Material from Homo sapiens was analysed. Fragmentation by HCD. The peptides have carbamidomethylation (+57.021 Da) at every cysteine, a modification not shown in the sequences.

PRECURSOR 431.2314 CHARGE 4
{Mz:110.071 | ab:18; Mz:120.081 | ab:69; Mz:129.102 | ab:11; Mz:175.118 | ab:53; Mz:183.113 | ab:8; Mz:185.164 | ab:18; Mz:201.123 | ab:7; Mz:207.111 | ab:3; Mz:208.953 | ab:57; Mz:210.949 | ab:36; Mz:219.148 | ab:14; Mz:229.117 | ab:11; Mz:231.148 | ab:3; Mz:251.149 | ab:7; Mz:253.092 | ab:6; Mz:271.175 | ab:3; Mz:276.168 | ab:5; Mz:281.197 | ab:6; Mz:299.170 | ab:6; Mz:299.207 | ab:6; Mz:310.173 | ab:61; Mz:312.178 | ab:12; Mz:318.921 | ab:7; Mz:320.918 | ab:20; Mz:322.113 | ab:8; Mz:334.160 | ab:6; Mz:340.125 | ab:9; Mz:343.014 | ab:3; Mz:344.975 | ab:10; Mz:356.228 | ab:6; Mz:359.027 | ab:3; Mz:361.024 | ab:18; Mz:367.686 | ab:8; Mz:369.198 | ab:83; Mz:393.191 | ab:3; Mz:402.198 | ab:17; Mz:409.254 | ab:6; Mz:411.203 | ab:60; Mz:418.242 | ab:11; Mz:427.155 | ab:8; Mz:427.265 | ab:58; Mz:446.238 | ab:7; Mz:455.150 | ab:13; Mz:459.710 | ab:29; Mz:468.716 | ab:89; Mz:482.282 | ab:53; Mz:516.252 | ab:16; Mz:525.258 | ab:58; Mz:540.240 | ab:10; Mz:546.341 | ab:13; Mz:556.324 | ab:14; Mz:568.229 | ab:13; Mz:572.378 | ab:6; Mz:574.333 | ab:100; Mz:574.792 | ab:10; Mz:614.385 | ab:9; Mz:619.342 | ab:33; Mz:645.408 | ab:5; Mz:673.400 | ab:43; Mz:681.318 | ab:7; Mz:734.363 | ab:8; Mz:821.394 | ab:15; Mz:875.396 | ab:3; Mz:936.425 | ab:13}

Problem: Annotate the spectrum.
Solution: y1+ +R = 175.118, y2+ +H = 312.178, y3+ +G = 369.198, y4+ +L = 482.282, y5+ +H = 619.342, y5++ = 310.173, y6+ +D = 734.363, y6++ = 367.686, y7+ +S = 821.394, y7++ = 411.203, y8+ +D = 936.425, y8++ = 468.716, y9++ +I = 525.258, y10++ +V = 574.792, b3+ +KGL = 299.207, b4+ +G = 356.228, b5+ +A = 427.265, b6+ +F = 574.333, b7+ +V = 673.400, y7-H2O++ = 402.198, y8-H2O++ = 459.710, y9-H2O++ = 516.252, b3-H2O+ = 281.197, b5-H2O+ = 409.254, b6-H2O+ = 556.324, a6+ = 546.341, a7+ = 645.408, int. ID-CO = 201.123, int. ID = 229.117, int. HL = 251.149, int. DH = 253.092, int. GLGA = 299.170, int. SDH-H2O = 322.113, int. SDH = 340.125, int. DSDH = 455.150, H immonium = 110.071, F immonium = 120.081

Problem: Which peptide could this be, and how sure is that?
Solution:
* KGLGAFVIDSDHLGHR (prob. 0.99)

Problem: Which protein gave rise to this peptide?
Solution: Bifunctional coenzyme A synthase (COASY, Q13057), residues 379 to 394.

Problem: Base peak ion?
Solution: mz=574.333; ion=b6+; description=the first 6 residues (KGLGAF), charge 1+